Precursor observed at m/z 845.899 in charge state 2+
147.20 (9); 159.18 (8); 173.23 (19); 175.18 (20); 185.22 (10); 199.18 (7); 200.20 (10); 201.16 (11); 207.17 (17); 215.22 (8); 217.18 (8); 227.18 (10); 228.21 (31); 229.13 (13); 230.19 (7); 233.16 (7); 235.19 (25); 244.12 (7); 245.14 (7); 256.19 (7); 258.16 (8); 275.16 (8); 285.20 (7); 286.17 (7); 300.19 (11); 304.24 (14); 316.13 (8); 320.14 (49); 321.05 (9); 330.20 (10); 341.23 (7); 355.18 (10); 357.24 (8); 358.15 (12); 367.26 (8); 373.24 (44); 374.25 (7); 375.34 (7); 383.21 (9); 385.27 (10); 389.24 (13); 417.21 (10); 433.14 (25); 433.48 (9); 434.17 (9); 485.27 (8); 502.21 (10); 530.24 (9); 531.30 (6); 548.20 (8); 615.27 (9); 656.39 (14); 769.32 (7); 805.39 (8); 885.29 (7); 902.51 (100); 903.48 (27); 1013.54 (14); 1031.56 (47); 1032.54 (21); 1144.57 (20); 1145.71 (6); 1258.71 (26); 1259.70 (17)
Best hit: DGFINIEPSAVDEER (99%)
Mods: none; Calculated mass: 1689.7846 Da; Bond coverage: 9 of 14; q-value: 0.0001; Observed mass: 1689.783 Da; Order taken from the database: D1-G2, I4-N5, S9-V11, D12-E13
What each peak is: 173.23 = b2; 175.18 = y1; 286.17 = y2-18; 304.24 = y2; 320.14 = b3; 433.14 = y3 or b4; 530.24 = b5-17 or y4-18; 548.20 = y4; 805.39 = y7; 902.51 = y8; 903.48 = y8 13C; 1013.54 = y9-18; 1031.56 = y9; 1032.54 = y9 13C; 1144.57 = y10; 1145.71 = y10 13C; 1258.71 = y11 or b12

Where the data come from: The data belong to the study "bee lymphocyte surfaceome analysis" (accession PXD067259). The sample was prepared from Apis mellifera. Sample details: material: hemocytes; extract: cell-surface tryptic shaving peptides. The enzyme used for digestion was trypsin. Mass spectrometer Orbitrap Exploris 240, fragmentation HCD. Fragments were measured at unit resolution, so match them within 0.5 m/z.